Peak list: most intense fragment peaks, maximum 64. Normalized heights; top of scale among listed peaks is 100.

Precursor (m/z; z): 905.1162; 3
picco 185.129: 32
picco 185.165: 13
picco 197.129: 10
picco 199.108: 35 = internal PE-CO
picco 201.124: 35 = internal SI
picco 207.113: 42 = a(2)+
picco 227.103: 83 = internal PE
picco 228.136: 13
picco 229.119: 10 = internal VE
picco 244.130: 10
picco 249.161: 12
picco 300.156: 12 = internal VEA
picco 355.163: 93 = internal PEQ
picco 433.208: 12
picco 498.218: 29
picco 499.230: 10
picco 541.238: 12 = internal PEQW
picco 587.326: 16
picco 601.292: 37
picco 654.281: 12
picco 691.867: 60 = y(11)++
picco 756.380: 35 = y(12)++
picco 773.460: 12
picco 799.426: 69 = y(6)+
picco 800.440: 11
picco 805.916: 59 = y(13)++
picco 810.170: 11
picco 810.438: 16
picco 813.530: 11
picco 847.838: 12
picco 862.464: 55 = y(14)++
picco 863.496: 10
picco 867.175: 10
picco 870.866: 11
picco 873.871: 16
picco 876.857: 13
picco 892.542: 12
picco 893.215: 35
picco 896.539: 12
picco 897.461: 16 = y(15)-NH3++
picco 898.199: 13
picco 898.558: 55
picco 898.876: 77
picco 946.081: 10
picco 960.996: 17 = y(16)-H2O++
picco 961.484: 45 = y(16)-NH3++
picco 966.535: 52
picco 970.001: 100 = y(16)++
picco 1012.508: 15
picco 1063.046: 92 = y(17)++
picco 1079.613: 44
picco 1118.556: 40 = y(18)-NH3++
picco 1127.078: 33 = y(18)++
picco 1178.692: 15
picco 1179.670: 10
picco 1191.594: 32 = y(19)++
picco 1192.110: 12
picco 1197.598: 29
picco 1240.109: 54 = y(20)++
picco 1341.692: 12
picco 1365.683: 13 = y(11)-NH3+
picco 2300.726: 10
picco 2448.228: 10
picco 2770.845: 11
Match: AYPEQWQSIVEANNQRPPMWLR [90%]
PTMs: none; Theoretical neutral mass: 2712.3231 Da; Precursor error: +1.4 ppm; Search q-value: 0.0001; Order not fixed by the main ion series: A1-Y2, Q7-S8, A12-R16, P17-R22

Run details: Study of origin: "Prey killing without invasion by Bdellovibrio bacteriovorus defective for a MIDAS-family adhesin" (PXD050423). Conditions of this sample: organism: Escherichia coli prey with Bdellovibrio bacteriovorus predator; strain: B. bacteriovorus HD100 Δbd0875 on E. coli S17-1; material: empty bdelloplasts enriched by Percoll gradient; genotype: predator deletion of bd0875 (MIDAS adhesin). The protein sample was treated with trypsin for digestion. Fragment spectra were generated by HCD and measured on Q Exactive.